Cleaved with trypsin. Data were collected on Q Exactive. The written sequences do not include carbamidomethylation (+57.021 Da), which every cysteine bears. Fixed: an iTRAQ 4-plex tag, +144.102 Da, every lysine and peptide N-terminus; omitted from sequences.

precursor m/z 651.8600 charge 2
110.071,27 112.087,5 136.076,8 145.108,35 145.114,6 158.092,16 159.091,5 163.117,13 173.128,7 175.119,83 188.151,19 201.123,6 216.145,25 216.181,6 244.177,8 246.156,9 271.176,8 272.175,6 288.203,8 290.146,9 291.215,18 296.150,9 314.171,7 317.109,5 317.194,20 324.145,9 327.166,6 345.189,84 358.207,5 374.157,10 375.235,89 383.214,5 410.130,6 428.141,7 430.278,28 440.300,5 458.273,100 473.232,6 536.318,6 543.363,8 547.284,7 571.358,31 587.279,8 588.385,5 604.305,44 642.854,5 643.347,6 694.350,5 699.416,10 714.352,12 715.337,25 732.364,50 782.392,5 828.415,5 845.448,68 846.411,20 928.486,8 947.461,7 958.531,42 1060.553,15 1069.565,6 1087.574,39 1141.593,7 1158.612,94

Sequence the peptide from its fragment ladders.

Taking the precursor at m/z 651.8600 with its charge of 2+, we get a neutral mass of 1301.705 Da.

y ladder, starting at 19.018 for water plus a proton, read from the C-terminus:
y1 175.119: +156.101 = R
y2 288.203: +113.084 = L/I
y3 375.235: +87.032 = S
y5 547.284: +172.049 = a mass that would fit D + G
y6 604.305: +57.021 = G
y7 732.364: +128.059 = Q
y8 845.448: +113.084 = L/I
y9 958.531: +113.083 = L/I
y10 1087.574: +129.043 = E
From the last y ion up to MH+: 215.14 = A with the terminal +144.10

b ladder as read from the N-terminus, with a proton (1.007) as the base:
b1 216.145: +215.138 = A with the terminal +144.10
b2 345.189: +129.044 = E
b3 458.273: +113.084 = L/I
b4 571.358: +113.085 = L/I
b5 699.416: +128.058 = Q
b ion 928.486: +229.070 = a mass that would fit D + N
Subtracting water and the last b ion from MH+: 356.22 = an unread stretch

Result: AELLQG(172.049 Da)SLR, incomplete where a mass is shown. L stands for leucine or isoleucine, which have the same mass.

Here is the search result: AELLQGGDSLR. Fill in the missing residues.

172.049: GD, 172.048 by calculation
Peptide mass: 1301.706 Da (calculated).

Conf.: near certain
Annotated peaks: 112.087 -> immonium R-NH3 | 145.108 -> intact tag | 158.092 -> y1-NH3 | 173.128 -> internal-SL-CO | 175.119 -> y1 | 188.151 -> a1 | 201.123 -> internal-SL | 216.145 -> b1 | 271.176 -> y2-NH3 | 288.203 -> y2 | 317.109 -> internal-GGDS | 317.194 -> a2 | 345.189 -> b2 | 358.207 -> y3-NH3 | 375.235 -> y3 | 430.278 -> a3 | 458.273 -> b3 | 473.232 -> y4-NH3 | 543.363 -> a4 | 547.284 -> y5 | 571.358 -> b4 | 587.279 -> y6-NH3 | 604.305 -> y6 | 642.854 -> parent-H2O^2 | 643.347 -> parent-NH3^2 | 699.416 -> b5 | 714.352 -> y7-H2O | 715.337 -> y7-NH3 | 732.364 -> y7 | 828.415 -> y8-NH3 | 845.448 -> y8 | 928.486 -> b8 | 958.531 -> y9 | 1069.565 -> y10-H2O | 1087.574 -> y10